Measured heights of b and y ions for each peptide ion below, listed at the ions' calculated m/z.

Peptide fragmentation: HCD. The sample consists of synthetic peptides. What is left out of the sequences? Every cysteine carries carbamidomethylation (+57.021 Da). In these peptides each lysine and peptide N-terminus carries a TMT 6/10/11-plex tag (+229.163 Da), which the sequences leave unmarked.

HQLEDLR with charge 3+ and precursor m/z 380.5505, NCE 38
mz=175.1190 relInt=32.0 annotation=y1
mz=184.1182 relInt=20.0 annotation=b1^2+
mz=248.1475 relInt=13.0 annotation=b2^2+
mz=288.2030 relInt=100.0 annotation=y2
mz=367.2291 relInt=55.0 annotation=b1
mz=403.2299 relInt=8.0 annotation=y3
mz=495.2877 relInt=12.0 annotation=b2
mz=532.2725 relInt=8.0 annotation=y4
mz=645.3566 relInt=3.0 annotation=y5

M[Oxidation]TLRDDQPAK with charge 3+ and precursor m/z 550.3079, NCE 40
mz=272.6864 relInt=17.0 annotation=y3^2+
mz=374.2229 relInt=1.0 annotation=b4^2+
mz=376.2757 relInt=46.0 annotation=y1
mz=377.2056 relInt=3.0 annotation=b1
mz=431.7363 relInt=3.0 annotation=b5^2+
mz=447.3128 relInt=41.0 annotation=y2
mz=478.2533 relInt=6.0 annotation=b2
mz=489.2498 relInt=19.0 annotation=b6^2+
mz=529.7932 relInt=3.0 annotation=y7^2+
mz=544.3656 relInt=100.0 annotation=y3
mz=553.2791 relInt=2.0 annotation=b7^2+
mz=586.3353 relInt=87.0 annotation=y8^2+
mz=591.3373 relInt=8.0 annotation=b3
mz=636.8591 relInt=23.0 annotation=y9^2+
mz=672.4242 relInt=38.0 annotation=y4
mz=787.4511 relInt=7.0 annotation=y5
mz=902.4781 relInt=9.0 annotation=y6
mz=977.4924 relInt=1.0 annotation=b6

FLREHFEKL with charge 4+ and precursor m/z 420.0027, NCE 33
mz=132.1019 relInt=4.0 annotation=y1
mz=304.8466 relInt=6.0 annotation=b5^3+
mz=323.7155 relInt=4.0 annotation=b3^2+
mz=353.8694 relInt=2.0 annotation=b6^3+
mz=377.2386 relInt=2.0 annotation=b1
mz=388.2368 relInt=15.0 annotation=b4^2+
mz=396.8836 relInt=10.0 annotation=b7^3+
mz=434.2574 relInt=3.0 annotation=y8^3+
mz=456.7663 relInt=100.0 annotation=b5^2+
mz=489.3598 relInt=37.0 annotation=y2
mz=515.9696 relInt=7.0 annotation=b8^3+
mz=530.3005 relInt=16.0 annotation=b6^2+
mz=594.8218 relInt=6.0 annotation=b7^2+
mz=618.4024 relInt=12.0 annotation=y3
mz=765.4708 relInt=2.0 annotation=y4
mz=775.4664 relInt=2.0 annotation=b4

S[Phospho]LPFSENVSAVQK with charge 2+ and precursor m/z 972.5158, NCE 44
mz=376.2757 relInt=100.0 annotation=y1
mz=397.1686 relInt=69.0 annotation=b1
mz=504.3343 relInt=64.0 annotation=y2
mz=510.2526 relInt=3.0 annotation=b2
mz=603.4027 relInt=30.0 annotation=y3
mz=674.4398 relInt=19.0 annotation=y4
mz=754.3738 relInt=2.0 annotation=b4
mz=761.4719 relInt=28.0 annotation=y5
mz=860.5403 relInt=6.0 annotation=y6
mz=974.5832 relInt=4.0 annotation=y7
mz=1103.6259 relInt=2.0 annotation=y8
mz=1190.6578 relInt=3.0 annotation=y9
mz=1434.7791 relInt=3.0 annotation=y11

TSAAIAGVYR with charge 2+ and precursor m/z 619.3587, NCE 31
mz=175.1190 relInt=73.0 annotation=y1
mz=331.2179 relInt=32.0 annotation=b1
mz=338.1823 relInt=8.0 annotation=y2
mz=418.2499 relInt=18.0 annotation=b2
mz=437.2507 relInt=1.0 annotation=y3
mz=489.2870 relInt=23.0 annotation=b3
mz=494.2722 relInt=10.0 annotation=y4
mz=560.3242 relInt=63.0 annotation=b4
mz=565.3093 relInt=20.0 annotation=y5
mz=673.4082 relInt=59.0 annotation=b5
mz=678.3933 relInt=17.0 annotation=y6
mz=744.4453 relInt=37.0 annotation=b6
mz=749.4304 relInt=22.0 annotation=y7
mz=801.4668 relInt=100.0 annotation=b7
mz=820.4676 relInt=24.0 annotation=y8
mz=900.5352 relInt=62.0 annotation=b8
mz=907.4996 relInt=63.0 annotation=y9
mz=1063.5985 relInt=26.0 annotation=b9

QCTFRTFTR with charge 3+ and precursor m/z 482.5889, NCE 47
mz=120.0811 relInt=100.0 annotation=F immonium
mz=175.1190 relInt=76.0 annotation=y1
mz=276.1666 relInt=16.0 annotation=y2
mz=340.6956 relInt=1.0 annotation=y5^2+
mz=358.2288 relInt=67.0 annotation=b1
mz=414.2298 relInt=4.0 annotation=y6^2+
mz=423.2350 relInt=18.0 annotation=y3
mz=461.7419 relInt=11.0 annotation=b5^2+
mz=464.7536 relInt=2.0 annotation=y7^2+
mz=512.2658 relInt=2.0 annotation=b6^2+
mz=518.2595 relInt=29.0 annotation=b2
mz=524.2827 relInt=33.0 annotation=y4
mz=544.7689 relInt=2.0 annotation=y8^2+
mz=619.3071 relInt=15.0 annotation=b3
mz=766.3755 relInt=4.0 annotation=b4

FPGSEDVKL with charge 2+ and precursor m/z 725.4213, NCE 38
mz=377.2386 relInt=100.0 annotation=b1
mz=474.2914 relInt=3.0 annotation=b2
mz=489.3598 relInt=29.0 annotation=y2
mz=531.3129 relInt=3.0 annotation=b3
mz=537.3057 relInt=13.0 annotation=y8^2+
mz=588.4282 relInt=47.0 annotation=y3
mz=618.3448 relInt=3.0 annotation=b4
mz=659.8740 relInt=12.0 annotation=b8^2+
mz=703.4551 relInt=11.0 annotation=y4
mz=747.3875 relInt=4.0 annotation=b5
mz=832.4977 relInt=4.0 annotation=y5
mz=862.4144 relInt=26.0 annotation=b6
mz=919.5298 relInt=8.0 annotation=y6
mz=961.4828 relInt=6.0 annotation=b7
mz=976.5513 relInt=11.0 annotation=y7
mz=1073.6040 relInt=85.0 annotation=y8

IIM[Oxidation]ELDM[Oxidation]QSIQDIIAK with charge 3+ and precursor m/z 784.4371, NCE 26
mz=343.2543 relInt=4.0 annotation=b1
mz=376.2757 relInt=48.0 annotation=y1
mz=447.3128 relInt=94.0 annotation=y2
mz=456.3383 relInt=7.0 annotation=b2
mz=458.7869 relInt=4.0 annotation=y6^2+
mz=560.3969 relInt=100.0 annotation=y3
mz=603.3737 relInt=6.0 annotation=b3
mz=673.4810 relInt=22.0 annotation=y4
mz=732.4163 relInt=8.0 annotation=b4
mz=788.5079 relInt=38.0 annotation=y5
mz=845.5004 relInt=23.0 annotation=b5
mz=916.5665 relInt=40.0 annotation=y6
mz=960.5273 relInt=19.0 annotation=b6
mz=1029.6505 relInt=9.0 annotation=y7
mz=1107.5627 relInt=15.0 annotation=b7
mz=1116.6826 relInt=4.0 annotation=y8
mz=1235.6213 relInt=14.0 annotation=b8
mz=1322.6533 relInt=13.0 annotation=b9
mz=1435.7374 relInt=13.0 annotation=b10

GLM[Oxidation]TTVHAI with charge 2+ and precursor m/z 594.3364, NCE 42
mz=132.1019 relInt=8.0 annotation=y1
mz=203.1390 relInt=9.3 annotation=y2
mz=287.1917 relInt=16.0 annotation=b1
mz=340.1979 relInt=58.6 annotation=y3
mz=400.2757 relInt=53.3 annotation=b2
mz=439.2664 relInt=8.0 annotation=y4
mz=493.2705 relInt=5.3 annotation=b7^2+
mz=528.7891 relInt=2.7 annotation=b8^2+
mz=547.3112 relInt=33.3 annotation=b3
mz=648.3588 relInt=33.3 annotation=b4
mz=749.4065 relInt=100.0 annotation=b5
mz=848.4749 relInt=54.7 annotation=b6